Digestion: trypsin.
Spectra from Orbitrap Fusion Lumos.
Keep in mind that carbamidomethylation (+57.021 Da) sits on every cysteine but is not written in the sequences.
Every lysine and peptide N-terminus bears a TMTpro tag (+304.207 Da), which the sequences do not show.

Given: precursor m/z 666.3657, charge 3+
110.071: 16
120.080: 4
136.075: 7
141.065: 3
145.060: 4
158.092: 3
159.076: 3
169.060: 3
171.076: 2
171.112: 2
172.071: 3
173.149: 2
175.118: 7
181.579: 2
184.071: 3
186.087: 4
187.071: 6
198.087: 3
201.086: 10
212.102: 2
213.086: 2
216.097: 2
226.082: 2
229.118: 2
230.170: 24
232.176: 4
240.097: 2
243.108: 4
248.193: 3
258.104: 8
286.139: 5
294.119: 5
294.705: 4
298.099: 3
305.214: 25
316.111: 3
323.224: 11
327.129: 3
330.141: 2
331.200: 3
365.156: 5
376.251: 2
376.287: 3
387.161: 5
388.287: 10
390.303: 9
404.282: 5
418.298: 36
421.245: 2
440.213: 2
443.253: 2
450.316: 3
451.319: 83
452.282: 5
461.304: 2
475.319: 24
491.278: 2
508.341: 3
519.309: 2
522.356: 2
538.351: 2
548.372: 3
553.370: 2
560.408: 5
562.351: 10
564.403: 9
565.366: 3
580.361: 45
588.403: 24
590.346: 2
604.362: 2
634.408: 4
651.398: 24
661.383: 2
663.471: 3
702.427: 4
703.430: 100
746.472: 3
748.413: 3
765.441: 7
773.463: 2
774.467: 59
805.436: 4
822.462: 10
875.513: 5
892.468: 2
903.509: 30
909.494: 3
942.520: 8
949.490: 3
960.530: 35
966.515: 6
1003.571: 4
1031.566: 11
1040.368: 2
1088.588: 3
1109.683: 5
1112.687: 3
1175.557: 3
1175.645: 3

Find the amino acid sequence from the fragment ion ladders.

The precursor is at m/z 666.3657, its charge is 3+, and its neutral mass is 1996.075 Da.

The y series goes from the C-terminus, and its starting value is water plus a proton (19.018):
y1 451.319: +432.301 = K(+304.21)
y2 580.361: +129.042 = E
y3 651.398: +71.037 = A
y4 765.441: +114.043 = N
y5 822.462: +57.021 = G
y6 909.494: +87.032 = S
y7 966.515: +57.021 = G
From the last y ion to the whole peptide (MH+): 1030.57 = residues left unassigned

b series, read from the N-terminus, starting from a proton (1.007):
b1 418.298: +417.291 = L/I with the terminal +304.21
b2 475.319: +57.021 = G
b3 588.403: +113.084 = L/I
b4 703.430: +115.027 = D
b5 774.467: +71.037 = A
b6 903.509: +129.042 = E
b7 960.530: +57.021 = G
b8 1031.566: +71.036 = A
b9 1088.588: +57.022 = G

The peptide matched here is IGLDAEGAGSGNAEK; its mass is calculated as 1996.072 Da. Caveat: nothing in these steps tells L from I.

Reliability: 0.99
Ion assignments:
145.060 int. GS
158.092 int. NA-CO
159.076 int. DA-CO
171.112 int. GL
172.071 int. GN
186.087 int. NA
187.071 int. DA
198.087 int. AGS-H2O
201.086 int. AE
216.097 int. AGS
229.118 int. LD
243.108 int. GNA
286.139 int. GLD
305.214 cleaved tag
316.111 int. DAE
330.141 int. SGNA
390.303 a1
418.298 b1
451.319 y1
475.319 b2
560.408 a3
562.351 y2-H2O
580.361 y2
588.403 b3
651.398 y3
703.430 b4
746.472 a5
748.413 y4-NH3
765.441 y4
774.467 b5
805.436 y5-NH3
822.462 y5
875.513 a6
892.468 y6-NH3
903.509 b6
909.494 y6
942.520 b7-H2O
949.490 y7-NH3
960.530 b7
966.515 y7
1003.571 a8
1031.566 b8
1088.588 b9